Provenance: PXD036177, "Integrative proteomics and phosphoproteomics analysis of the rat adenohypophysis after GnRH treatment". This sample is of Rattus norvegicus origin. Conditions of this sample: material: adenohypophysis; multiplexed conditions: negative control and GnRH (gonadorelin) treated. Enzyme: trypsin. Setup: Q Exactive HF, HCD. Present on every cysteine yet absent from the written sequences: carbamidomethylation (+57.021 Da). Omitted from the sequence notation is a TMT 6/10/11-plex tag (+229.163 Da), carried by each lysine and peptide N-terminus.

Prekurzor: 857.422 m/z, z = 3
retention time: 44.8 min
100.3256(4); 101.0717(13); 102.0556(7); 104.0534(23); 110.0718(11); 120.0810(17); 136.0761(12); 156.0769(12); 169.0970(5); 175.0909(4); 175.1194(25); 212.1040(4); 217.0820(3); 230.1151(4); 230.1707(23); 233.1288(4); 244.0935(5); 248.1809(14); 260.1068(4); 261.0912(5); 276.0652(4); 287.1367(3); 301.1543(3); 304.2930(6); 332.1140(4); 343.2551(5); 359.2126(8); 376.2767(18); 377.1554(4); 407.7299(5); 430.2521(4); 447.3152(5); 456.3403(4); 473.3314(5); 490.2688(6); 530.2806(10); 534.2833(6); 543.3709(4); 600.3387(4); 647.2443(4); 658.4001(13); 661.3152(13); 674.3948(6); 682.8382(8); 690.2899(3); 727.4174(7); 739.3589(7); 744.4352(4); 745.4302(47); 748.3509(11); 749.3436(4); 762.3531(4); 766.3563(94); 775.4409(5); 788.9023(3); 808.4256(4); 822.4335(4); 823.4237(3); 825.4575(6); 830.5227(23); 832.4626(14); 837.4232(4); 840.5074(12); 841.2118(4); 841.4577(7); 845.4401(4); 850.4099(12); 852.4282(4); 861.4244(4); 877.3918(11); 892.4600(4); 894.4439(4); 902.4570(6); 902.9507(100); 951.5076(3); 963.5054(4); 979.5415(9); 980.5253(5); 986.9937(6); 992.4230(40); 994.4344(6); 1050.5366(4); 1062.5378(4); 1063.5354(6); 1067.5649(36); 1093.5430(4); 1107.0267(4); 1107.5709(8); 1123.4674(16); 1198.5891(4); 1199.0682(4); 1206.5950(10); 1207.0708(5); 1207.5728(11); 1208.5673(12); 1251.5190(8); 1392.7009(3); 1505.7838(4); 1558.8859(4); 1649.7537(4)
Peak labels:
101.07,imm(Q)
102.06,imm(E)
104.05,imm(M)
120.08,imm(F)
136.08,imm(Y)
175.12,y1
230.17,intact tag
287.14,y2-NH3
359.21,b1
430.25,b2
682.84,y11++
739.36,b11++
748.35,y6-H2O
749.34,y6-NH3
766.36,y6
788.90,b12++
845.44,b13++
850.41,b6
894.44,b14-NH3++
902.95,b14++
963.51,b7
986.99,b16++
1093.54,y9
1198.59,b19++
1206.60,b9
1208.57,y10
Top hit: EAFGSELQDRDVLDPAYMER (0.99)
Calculated mass: 2569.2322 Da
Matched intensity: 42%
Cleavages seen: 12 of 19
Precursor neutral mass: 2569.244 Da
Order not shown by the fragments: F3-E6, Q8-D9, P15-A16, Y17-E19